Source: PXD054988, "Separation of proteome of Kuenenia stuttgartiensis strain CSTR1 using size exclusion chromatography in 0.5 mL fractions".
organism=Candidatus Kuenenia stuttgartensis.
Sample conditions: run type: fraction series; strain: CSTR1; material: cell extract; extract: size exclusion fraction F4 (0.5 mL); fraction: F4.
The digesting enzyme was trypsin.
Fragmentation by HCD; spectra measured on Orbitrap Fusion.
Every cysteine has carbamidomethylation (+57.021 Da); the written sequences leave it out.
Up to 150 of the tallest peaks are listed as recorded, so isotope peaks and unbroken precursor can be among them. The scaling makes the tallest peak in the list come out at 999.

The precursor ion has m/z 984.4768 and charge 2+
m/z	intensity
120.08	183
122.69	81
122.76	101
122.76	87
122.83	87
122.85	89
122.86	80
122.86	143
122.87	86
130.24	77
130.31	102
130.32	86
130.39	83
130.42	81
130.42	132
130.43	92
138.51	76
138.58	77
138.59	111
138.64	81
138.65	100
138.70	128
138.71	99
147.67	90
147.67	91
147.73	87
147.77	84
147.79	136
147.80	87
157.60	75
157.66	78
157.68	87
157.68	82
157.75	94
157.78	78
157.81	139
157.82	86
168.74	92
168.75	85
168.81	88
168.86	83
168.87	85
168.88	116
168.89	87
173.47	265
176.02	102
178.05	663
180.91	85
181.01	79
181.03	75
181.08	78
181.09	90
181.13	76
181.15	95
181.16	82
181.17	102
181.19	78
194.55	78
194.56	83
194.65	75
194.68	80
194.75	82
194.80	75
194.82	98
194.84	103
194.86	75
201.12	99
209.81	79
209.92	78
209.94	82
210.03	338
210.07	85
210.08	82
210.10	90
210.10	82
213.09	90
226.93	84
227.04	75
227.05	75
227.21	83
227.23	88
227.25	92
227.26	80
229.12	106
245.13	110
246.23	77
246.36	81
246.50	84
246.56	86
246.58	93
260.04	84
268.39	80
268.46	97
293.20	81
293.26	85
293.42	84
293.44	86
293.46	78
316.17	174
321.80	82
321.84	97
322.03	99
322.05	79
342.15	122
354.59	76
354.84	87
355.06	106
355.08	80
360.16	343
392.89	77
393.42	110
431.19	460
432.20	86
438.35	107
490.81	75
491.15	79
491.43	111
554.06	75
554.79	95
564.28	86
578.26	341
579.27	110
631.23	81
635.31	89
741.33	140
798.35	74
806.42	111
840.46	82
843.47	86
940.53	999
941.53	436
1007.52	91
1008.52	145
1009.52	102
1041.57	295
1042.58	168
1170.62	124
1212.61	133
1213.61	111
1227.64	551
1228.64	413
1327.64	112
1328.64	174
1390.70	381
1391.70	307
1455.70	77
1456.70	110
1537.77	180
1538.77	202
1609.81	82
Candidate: DPFAFYGETPPNSASIVR
How sure: firm, 99%
Mods: none; Elemental formula: C90H130N22O28; Precursor mass error: -1.7 ppm; Source protein: 1,4-alpha-glucan branching enzyme GlgB (glgB, Q1Q1D9); Position in protein: 120-137; Taxon: Kuenenia stuttgartiensis
Fragment annotation:
y9	940.53
y12	1227.64
b4	431.19
y9 isotope	941.53
y12 isotope	1228.64
y13	1390.70
b3	360.16
b5	578.26
y13 isotope	1391.70
y10	1041.57
y14 isotope	1538.77
imm F	120.08
y14	1537.77
PFA internal	316.17
y10 isotope	1042.58
b6	741.33
y11	1170.62
b3-H2O	342.15
b5 isotope	579.27
b2	213.09
b4 isotope	432.20
y8	843.47
b7	798.35